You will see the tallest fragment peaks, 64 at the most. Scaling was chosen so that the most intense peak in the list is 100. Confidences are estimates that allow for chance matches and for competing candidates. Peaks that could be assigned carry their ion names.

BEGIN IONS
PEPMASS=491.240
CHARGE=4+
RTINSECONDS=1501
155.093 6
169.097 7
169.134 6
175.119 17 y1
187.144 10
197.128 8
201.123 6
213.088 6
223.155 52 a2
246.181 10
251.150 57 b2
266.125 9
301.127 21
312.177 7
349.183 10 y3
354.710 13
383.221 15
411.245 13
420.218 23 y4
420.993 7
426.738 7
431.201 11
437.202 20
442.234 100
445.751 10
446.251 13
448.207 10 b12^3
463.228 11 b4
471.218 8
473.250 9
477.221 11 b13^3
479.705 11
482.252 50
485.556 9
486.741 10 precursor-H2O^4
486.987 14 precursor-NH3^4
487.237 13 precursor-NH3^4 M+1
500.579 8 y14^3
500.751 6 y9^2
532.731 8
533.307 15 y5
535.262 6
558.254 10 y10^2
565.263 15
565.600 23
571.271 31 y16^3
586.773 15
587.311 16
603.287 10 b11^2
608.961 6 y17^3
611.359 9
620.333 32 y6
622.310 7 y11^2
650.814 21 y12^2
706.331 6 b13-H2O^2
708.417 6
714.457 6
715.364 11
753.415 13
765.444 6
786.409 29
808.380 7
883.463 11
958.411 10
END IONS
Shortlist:
- HLPDAQGKDNEHSLASSR (confidence 0.99)
Elemental formula: C80H128N28O30
Calculated monoisotopic mass: 1960.9351 Da
Bond coverage: 13 of 17
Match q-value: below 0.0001
Measured neutral mass: 1960.931 Da
Residues the ladder does not order: P3-D4, A5-Q6, N10-E11

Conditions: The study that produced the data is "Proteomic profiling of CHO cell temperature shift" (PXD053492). Organism of origin: Cricetulus griseus. Conditions of this sample: strain: CHO-K1 (monoclonal antibody producing); material: cells; medium: SFM-II; treatment: temperature shift to 31 °C. Enzyme used for proteolysis: trypsin. The measurements used Orbitrap Eclipse as the mass spectrometer and HCD for fragmentation.